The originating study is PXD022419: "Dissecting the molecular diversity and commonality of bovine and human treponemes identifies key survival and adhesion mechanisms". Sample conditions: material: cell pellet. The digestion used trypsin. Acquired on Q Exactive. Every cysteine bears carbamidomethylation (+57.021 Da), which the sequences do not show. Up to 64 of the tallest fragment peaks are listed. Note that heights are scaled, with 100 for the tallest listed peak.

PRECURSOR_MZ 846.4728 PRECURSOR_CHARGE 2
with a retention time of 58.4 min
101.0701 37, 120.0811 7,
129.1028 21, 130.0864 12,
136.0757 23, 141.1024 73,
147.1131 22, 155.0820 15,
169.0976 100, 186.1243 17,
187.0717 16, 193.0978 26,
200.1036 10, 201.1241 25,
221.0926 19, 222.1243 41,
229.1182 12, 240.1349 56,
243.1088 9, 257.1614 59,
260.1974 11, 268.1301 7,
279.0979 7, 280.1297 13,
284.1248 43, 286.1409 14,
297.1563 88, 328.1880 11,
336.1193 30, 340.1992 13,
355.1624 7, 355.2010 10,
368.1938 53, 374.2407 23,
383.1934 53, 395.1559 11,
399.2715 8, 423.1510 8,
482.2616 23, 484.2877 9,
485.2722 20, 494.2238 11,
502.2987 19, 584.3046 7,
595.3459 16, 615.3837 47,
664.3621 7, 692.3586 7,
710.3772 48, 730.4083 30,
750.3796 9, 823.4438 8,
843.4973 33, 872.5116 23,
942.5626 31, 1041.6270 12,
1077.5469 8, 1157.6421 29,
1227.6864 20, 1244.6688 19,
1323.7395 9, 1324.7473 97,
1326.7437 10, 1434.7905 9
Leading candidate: APAQPGEVVLDIQNLK
Confidence in the match: 99%
Other contenders: nothing close
Formula: C75H126N20O24
Theoretical neutral mass: 1690.9254 Da
Precursor mass error: +3.3 ppm
Intensity explained: 72%
Cleavages seen: 13 of 15
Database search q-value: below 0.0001
Protein: ABC transporter domain-containing protein (HMPREF9195_00119, A0AA87NUA9)
Location: 240-255
Observed mass: 1690.931 Da
Order not fixed by the main ion series: A1-P2, G6-E7
Fragment assignments: 169.10 (b(2)) | 1324.75 (y(12)) | 297.16 (int PAQ) | 141.10 (a(2)) | 240.13 (b(3)) | 383.19 (int PGEV) | 368.19 (b(4)) | 615.38 (y(5)) | 284.12 (int PGE) | 222.12 (b(3)-H2O) | 101.07 (Q immonium) | 843.50 (y(7)) | 942.56 (y(8)) | 730.41 (y(6)) | 201.12 (int EV-CO) | 374.24 (y(3)) | 482.26 (int PGEVV) | 147.11 (y(1)) | 129.10 (y(1)-H2O) | 485.27 (y(4)-NH3) | 1227.69 (y(11)) | 502.30 (y(4)) | 595.35 (int PGEVVL) | 187.07 (int GE) | 155.08 (int PG) | 286.14 (int GEV) | 340.20 (a(4)) | 1041.63 (y(9)) | 229.12 (int EV) | 130.09 (y(1)-NH3) | 328.19 (int EVV) | 260.20 (y(2)) | 200.10 (int AQ) | 1434.79 (y(13)-H2O) | 243.11 (int QN) | 484.29 (y(4)-H2O) | 750.38 (b(8)) | 268.13 (int GEV-H2O)